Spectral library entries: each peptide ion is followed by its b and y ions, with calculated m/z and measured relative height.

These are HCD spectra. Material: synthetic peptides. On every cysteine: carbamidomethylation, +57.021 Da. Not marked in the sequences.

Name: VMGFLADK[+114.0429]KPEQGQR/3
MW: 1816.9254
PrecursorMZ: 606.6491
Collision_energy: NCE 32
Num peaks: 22
175.12 7 y1
231.12 15 b2
288.14 12 b3
357.68 2 y6 2+
360.20 5 y3
421.73 2 y7 2+
435.21 1 b4
488.26 11 y4
542.80 26 y8 2+
600.31 14 y9 2+
617.30 5 y5
635.83 28 y10 2+
692.37 23 y11 2+
714.35 100 y6
765.90 9 y12 2+
794.42 45 y13 2+
842.45 23 y7
859.94 11 y14 2+
1084.59 8 y8
1199.61 9 y9
1270.65 7 y10
1383.73 1 y11

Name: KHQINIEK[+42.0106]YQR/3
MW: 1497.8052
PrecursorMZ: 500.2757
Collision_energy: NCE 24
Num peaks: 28
175.12 11 y1
233.62 6 y3 2+
266.16 7 b2
303.18 20 y2
311.18 14 b5 2+
318.68 14 y4 2+
367.72 27 b6 2+
383.20 9 y5 2+
394.22 9 b3
432.24 27 b7 2+
439.74 13 y6 2+
466.24 68 y3
496.76 6 y7 2+
507.30 11 b4
517.29 27 b8 2+
553.30 5 y8 2+
598.82 7 b9 2+
617.33 4 y9 2+
621.35 31 b5
636.35 100 y4
662.85 3 b10 2+
685.86 5 y10 2+
734.43 15 b6
765.39 82 y5
863.47 10 b7
878.47 18 y6
992.52 5 y7
1033.58 3 b8

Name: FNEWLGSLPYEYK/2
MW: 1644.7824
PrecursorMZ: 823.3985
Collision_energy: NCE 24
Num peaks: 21
147.11 3 y1
262.12 24 b2
310.18 10 y2
391.16 35 b3
439.22 3 y3
577.24 15 b4
602.28 2 y4
628.32 1 y10 2+
690.32 17 b5
692.84 2 y11 2+
699.33 42 y5
747.35 3 b6
812.42 9 y6
834.38 2 b7
899.45 13 y7
947.46 4 b8
956.47 100 y8
1069.56 51 y9
1255.64 28 y10
1336.62 1 b11
1384.68 12 y11

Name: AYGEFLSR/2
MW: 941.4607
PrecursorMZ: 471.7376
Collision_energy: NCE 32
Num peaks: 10
175.12 5 y1
235.11 9 b2
262.15 4 y2
292.13 4 b3
375.24 6 y3
436.22 1 y7 2+
522.30 22 y4
651.35 9 y5
708.37 100 y6
871.43 7 y7

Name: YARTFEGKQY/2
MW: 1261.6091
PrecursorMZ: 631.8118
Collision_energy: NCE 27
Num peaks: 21
182.08 6 y1
235.11 2 b2
310.14 27 y2
391.21 5 b3
438.23 3 y3
477.25 15 b8 2+
492.26 2 b4
495.26 7 y4
514.76 2 y8 2+
541.27 99 b9 2+
550.28 17 y9 2+
624.30 2 y5
639.32 6 b5
768.37 32 b6
771.37 1 y6
825.39 25 b7
872.41 1 y7
953.48 100 b8
1028.52 1 y8
1081.54 1 b9
1099.55 1 y9

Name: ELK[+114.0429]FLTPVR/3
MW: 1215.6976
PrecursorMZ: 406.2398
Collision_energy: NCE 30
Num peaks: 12
175.12 21 y1
186.12 20 y3 2+
236.65 3 y4 2+
243.13 2 b2
274.19 9 y2
371.24 100 y3
472.29 37 y4
485.27 5 b3
585.37 10 y5
632.34 11 b4
732.44 4 y6
745.42 13 b5

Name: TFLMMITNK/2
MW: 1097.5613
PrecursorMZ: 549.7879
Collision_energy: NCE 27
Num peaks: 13
147.11 3 y1
249.12 62 b2
261.16 7 y2
362.21 32 b3
425.73 4 y7 2+
475.29 10 y4
493.25 3 b4
499.26 2 y8 2+
606.33 27 y5
624.29 2 b5
737.37 52 b6
850.45 100 y7
997.52 4 y8

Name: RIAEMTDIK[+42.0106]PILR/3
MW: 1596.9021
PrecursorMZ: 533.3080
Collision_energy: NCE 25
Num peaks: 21
175.12 3 y1
249.67 15 y4 2+
288.20 2 y2
334.73 11 y5 2+
341.23 3 b3
351.68 1 b6 2+
391.27 9 y6 2+
409.20 1 b7 2+
448.78 3 y7 2+
470.27 7 b4
498.34 100 y4
550.79 7 b9 2+
601.31 12 b5
668.45 31 y5
702.36 7 b6
781.53 7 y6
817.39 37 b7
896.56 7 y7
930.47 16 b8
997.60 3 y8
1100.58 7 b9

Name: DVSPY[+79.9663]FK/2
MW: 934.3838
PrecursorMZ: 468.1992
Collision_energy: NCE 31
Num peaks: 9
147.11 3 y1
215.10 39 b2
294.18 11 y2
302.13 6 b3
317.64 27 y4 2+
361.15 13 y5 2+
537.21 24 y3
634.26 66 y4
721.30 100 y5